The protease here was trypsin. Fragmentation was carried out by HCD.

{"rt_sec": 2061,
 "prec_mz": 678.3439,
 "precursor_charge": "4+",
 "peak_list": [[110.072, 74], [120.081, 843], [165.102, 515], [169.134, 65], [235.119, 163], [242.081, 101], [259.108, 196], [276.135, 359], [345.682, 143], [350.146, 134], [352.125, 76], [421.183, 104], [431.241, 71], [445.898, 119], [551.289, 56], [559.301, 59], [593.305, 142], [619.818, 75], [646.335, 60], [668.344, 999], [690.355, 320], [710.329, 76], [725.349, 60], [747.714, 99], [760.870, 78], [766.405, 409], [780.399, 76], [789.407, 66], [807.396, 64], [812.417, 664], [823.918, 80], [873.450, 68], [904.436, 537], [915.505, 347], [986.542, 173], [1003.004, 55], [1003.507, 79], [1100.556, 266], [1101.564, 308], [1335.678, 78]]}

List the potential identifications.
FQPPHVQMVDPVPHDAPKPPGYTR [0.99]

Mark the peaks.
668.344: y12++ | 120.081: Imm-F | 766.405: y14++ | 276.135: b2 | 915.505: y8 | 690.355: y6 | 1101.564: y10 | 259.108: b2-NH3 | 986.542: y9 | 235.119: int PH | 345.682: y6++ | 593.305: y5 | 350.146: int PHD | 445.898: y12+++ | 421.183: int PHDA | 747.714: y20+++ | 823.918: y15++ | 1003.507: y18++ M+1 | 1335.678: y12 | 619.818: y11++ | 110.072: Imm-H | 431.241: int PPHV | 873.450: y16++ | 646.335: int PHDAPK | 559.301: int PPHVQ | 551.289: y10++ | 1003.004: y18++

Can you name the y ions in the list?
y5, y6, y8, y9, y10, y11, y12, y14, y15, y16, y18 and y20.

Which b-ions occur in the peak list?
b2.

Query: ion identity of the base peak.
What appears at m/z 668.344 is y12++, namely the last 12 residues (PHDAPKPPGYTR), charge 2+.